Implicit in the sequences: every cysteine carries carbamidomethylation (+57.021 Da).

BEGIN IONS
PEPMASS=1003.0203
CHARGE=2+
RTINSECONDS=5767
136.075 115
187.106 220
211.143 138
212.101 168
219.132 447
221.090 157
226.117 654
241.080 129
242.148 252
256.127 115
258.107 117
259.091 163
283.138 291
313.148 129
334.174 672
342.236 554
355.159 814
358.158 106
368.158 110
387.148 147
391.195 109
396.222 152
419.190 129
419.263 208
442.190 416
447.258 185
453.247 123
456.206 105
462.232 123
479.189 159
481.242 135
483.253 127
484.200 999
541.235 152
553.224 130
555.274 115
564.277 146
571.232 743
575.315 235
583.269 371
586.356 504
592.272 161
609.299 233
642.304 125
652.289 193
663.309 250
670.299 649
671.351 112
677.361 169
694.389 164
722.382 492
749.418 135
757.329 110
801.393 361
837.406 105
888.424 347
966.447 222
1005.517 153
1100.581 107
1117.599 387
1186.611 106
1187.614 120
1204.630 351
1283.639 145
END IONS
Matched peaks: y2 219.132 | y7 801.393 | y8 888.424 | y12 1283.639 | b2 221.090 | b3 334.174 | b4 447.258 | b5 575.315 | b6 722.382 | b10 1117.599 | b11 1204.630 | b11-H2O 1186.611 | a4 419.263 | a6 694.389 | int. PNA 283.138 | int. SPQ 313.148 | int. PQE 355.159 | int. EEV 358.158 | int. QEE 387.148 | int. PNAI 396.222 | int. SPQE 442.190 | int. PNAIS 483.253 | int. PQEE 484.200 | int. PQEEV 583.269 | int. PQEEVS 670.299 | immonium Y 136.075 | b11-H2O M+1 1187.614
Best match: YGIIQFPNAISPQEEVSL [firm]
Molecular formula: C92H141N21O29
Precursor mass error: +2.8 ppm
Matched intensity: 54%
Bond coverage: 8 of 17
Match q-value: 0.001
Protein: Dolichyl-diphosphooligosaccharide--protein glycosyltransferase subunit 1 (OST1, P41543)
Residues: 114-131
Measured neutral mass: 2004.026 Da
Specificity: one end was not made by the enzyme
Order not fixed by the main ion series: Y1-G2, P7-I10, P12-V16, S17-L18

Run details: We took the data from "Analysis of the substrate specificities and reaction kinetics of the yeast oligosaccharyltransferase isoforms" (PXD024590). Organism(s): Saccharomyces cerevisiae. Sample details: strain: BY4742 derivative; material: purified oligosaccharyltransferase complex; genotype: OST3 complex only (ost6 deletion, OST3 overexpression, OST4-1D4 tag); extract: tryptic peptides, EndoH deglycosylated. The digesting enzyme was trypsin. Fragmentation: HCD; instrument: Q Exactive.